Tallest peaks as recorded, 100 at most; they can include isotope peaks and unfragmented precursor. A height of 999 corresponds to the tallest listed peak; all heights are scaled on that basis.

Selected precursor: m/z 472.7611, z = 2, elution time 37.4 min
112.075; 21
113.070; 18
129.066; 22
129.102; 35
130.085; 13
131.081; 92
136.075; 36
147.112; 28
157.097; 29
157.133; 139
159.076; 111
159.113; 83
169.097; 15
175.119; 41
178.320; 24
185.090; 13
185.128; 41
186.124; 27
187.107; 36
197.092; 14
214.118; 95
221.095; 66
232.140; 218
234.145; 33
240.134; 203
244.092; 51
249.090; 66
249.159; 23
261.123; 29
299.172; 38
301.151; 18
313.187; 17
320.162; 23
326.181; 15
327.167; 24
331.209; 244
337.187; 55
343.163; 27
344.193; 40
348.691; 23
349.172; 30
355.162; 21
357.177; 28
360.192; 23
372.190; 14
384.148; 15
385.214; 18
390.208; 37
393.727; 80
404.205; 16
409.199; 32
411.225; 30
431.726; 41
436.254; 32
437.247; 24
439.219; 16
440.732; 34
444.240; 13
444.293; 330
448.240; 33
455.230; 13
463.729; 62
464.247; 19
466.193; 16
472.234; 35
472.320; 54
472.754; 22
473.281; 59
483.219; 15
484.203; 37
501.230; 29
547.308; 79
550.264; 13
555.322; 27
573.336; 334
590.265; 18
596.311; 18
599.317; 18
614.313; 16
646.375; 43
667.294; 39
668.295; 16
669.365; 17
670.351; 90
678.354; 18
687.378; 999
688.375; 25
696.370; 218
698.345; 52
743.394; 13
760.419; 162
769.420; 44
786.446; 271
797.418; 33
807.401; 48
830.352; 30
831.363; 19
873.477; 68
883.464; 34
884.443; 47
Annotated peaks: 175.12 is y1 | 232.14 is y2 | 331.21 is y3 | 444.29 is y4 | 573.34 is y5 | 687.38 is y6 | 344.19 is y6++ | 786.45 is y7 | 393.73 is y7++ | 873.48 is y8 | 437.25 is y8++ | 159.08 is b2 | 372.19 is b4 | 501.23 is b5 | 614.31 is b6 | 555.32 is y5-H2O | 669.37 is y6-H2O | 670.35 is y6-NH3 | 769.42 is y7-NH3 | 385.21 is y7-NH3++ | 240.13 is b3-H2O | 355.16 is b4-NH3 | 483.22 is b5-H2O | 484.20 is b5-NH3 | 131.08 is a2 | 464.25 is p-NH3++ | 129.10 is internal VG-CO | 157.10 is internal VG | 159.11 is internal SV-CO | 169.10 is internal SV-H2O | 186.12 is internal VN-CO | 187.11 is internal SV | 214.12 is internal VN | 244.09 is internal NE | 301.15 is internal SVN | 343.16 is internal VNE | 357.18 is internal NEL | 688.38 is y6 iso1
Peptide: ASVNELVGR
Estimated confidence: 0.99
Modified residues: none | Error: -1.1 ppm | Measured neutral mass: 943.508 Da | Residues the ladder does not order: none
Apparently also in the isolation window: AINVVVDSK (2+), giving 147.11 is y1 | 185.13 is b2 | 234.15 is y2 | 299.17 is b3 | 349.17 is y3 | 448.24 is y4 | 547.31 is y5 | 646.38 is y6 | 760.42 is y7

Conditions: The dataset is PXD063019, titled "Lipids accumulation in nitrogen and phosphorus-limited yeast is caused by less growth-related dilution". Species in the dataset: Yarrowia lipolytica and Rhodotorula toruloides. Recorded for this sample: strain: IFO0880; material: cells; method: label-free data-dependent acquisition, Orbitrap Fusion Lumos. Enzyme used for proteolysis: trypsin. Tandem mass spectra were obtained by HCD.